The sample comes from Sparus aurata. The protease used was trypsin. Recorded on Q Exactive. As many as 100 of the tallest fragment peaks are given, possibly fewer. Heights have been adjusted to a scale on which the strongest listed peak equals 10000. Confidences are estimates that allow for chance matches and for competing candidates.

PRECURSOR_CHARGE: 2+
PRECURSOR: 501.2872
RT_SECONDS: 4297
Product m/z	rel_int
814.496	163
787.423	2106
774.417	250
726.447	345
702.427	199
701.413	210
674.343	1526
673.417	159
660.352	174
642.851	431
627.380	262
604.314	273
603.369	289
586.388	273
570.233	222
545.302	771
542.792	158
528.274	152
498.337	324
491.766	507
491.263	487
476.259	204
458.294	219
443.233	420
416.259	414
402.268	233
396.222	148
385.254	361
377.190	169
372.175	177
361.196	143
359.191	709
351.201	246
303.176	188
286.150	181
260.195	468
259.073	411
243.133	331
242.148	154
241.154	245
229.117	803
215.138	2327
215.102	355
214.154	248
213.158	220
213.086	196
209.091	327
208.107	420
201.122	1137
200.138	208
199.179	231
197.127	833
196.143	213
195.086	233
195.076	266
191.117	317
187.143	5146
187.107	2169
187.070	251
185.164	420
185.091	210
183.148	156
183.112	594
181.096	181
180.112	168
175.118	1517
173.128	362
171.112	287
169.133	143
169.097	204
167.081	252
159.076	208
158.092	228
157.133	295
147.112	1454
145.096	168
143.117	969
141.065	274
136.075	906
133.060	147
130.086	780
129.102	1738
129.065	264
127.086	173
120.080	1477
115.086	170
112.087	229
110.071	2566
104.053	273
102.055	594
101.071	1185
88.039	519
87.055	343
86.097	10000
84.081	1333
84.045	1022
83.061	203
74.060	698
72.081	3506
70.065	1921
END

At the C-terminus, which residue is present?
Residue: arginine (R).

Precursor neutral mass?
1000.560 Da, calculated as (m/z − 1.00728) × 2.

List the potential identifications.
TLIEELQR
Estimated confidence: 0.99
Could also be: none close

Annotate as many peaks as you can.
175.118: y1
303.176: y2
416.259: y3
545.302: y4
674.343: y5
787.423: y6
215.138: b2
158.092: y1-17
286.150: y2-17
528.274: y4-17
197.127: b2-18
74.060: a1
187.143: a2
372.175: internal IEE
84.045: imm(E-18)
86.097: imm(L/I)
101.071: imm(Q)
102.055: imm(E)
112.087: imm(R-17)